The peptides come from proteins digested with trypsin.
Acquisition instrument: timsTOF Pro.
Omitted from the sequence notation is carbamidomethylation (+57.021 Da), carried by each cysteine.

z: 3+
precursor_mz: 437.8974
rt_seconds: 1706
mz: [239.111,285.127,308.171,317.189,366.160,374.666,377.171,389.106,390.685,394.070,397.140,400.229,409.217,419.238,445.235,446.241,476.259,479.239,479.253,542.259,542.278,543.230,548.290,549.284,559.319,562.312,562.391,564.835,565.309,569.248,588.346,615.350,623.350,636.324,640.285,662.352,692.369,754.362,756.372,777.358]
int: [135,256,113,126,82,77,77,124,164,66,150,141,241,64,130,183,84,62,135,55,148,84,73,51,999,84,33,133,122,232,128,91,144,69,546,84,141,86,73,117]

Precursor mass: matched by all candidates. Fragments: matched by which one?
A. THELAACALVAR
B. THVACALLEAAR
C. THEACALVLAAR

B.

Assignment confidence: 0.99
Ion assignments:
- 239.111: b2
- 285.127: b5²⁺
- 308.171: internal-HVA
- 317.189: y3
- 409.217: b4
- 446.241: y4
- 479.239: y9-NH3²⁺
- 559.319: y5
- 569.248: b5
- 640.285: b6